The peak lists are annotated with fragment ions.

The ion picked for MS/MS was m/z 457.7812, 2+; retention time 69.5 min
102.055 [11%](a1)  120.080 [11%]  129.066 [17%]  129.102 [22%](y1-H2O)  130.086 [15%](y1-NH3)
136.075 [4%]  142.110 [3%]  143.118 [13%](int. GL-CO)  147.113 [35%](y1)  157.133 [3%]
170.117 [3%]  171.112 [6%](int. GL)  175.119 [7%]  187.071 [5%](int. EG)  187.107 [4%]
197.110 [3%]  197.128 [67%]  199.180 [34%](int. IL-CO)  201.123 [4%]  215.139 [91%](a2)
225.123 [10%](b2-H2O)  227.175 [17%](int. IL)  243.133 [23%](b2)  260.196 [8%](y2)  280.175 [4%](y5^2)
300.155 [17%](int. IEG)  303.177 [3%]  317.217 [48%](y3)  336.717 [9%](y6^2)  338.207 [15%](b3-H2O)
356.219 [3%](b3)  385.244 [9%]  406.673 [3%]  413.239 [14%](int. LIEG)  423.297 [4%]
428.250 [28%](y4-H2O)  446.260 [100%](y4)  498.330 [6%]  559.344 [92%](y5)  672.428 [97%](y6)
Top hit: EILIEGLK
Chance of being right: 0.99
Modifications: none; Theoretical neutral mass: 913.5484 Da; Error: -0.6 ppm; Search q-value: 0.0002; Protein: Aminotransferase class I/classII large domain-containing protein (AXG93_3253s1180, A0A176WRZ8); Order not shown by the fragments: E1-I2

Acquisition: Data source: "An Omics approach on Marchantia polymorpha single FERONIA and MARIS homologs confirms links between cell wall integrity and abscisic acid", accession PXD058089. Sampled organism(s): Marchantia polymorpha. Sample conditions: run type: fraction series; material: thallus with rhizoids; pooled conditions: Tak-1, Tak-2, Mpfer-1, Mpmri-1; extract: strong cation exchange fractionation; fraction: SCX fraction 5. The proteins had been digested by trypsin. The measurements used Q Exactive Plus as the mass spectrometer and HCD for fragmentation.